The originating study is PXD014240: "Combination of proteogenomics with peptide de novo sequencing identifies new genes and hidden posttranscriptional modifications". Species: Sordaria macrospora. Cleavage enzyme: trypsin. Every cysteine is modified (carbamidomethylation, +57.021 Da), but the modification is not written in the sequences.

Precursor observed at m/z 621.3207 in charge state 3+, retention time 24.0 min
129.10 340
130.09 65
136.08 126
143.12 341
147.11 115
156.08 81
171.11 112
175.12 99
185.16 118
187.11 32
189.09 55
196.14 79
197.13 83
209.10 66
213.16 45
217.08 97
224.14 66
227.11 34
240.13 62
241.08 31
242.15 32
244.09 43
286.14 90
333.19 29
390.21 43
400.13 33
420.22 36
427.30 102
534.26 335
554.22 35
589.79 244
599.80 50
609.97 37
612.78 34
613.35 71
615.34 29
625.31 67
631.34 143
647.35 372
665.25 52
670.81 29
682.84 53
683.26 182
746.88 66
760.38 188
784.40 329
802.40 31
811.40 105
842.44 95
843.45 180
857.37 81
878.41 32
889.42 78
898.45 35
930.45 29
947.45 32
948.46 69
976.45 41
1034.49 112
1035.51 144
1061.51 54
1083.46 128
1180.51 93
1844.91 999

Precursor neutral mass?
1860.940 Da, from (m/z − 1.00728) × 3.

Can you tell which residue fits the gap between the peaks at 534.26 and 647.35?
The peaks are 113.09 apart, matching leucine or isoleucine (L/I) with residue mass 113.08.

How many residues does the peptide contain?
The peptide has 16 residues.

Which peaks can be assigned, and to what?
[(647.35, "y6"), (534.26, "y5"), (784.40, "y7"), (136.08, "immonium Y"), (1034.49, "y9"), (811.40, "b7-NH3"), (175.12, "y1"), (224.14, "b2-H2O"), (1061.51, "b9-NH3"), (420.22, "y4"), (898.45, "b8-NH3"), (242.15, "b2"), (802.40, "y14-NH3++"), (930.45, "y8-NH3"), (333.19, "y3")]

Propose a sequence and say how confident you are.
  QLEKDTISYHLNSASR (99%)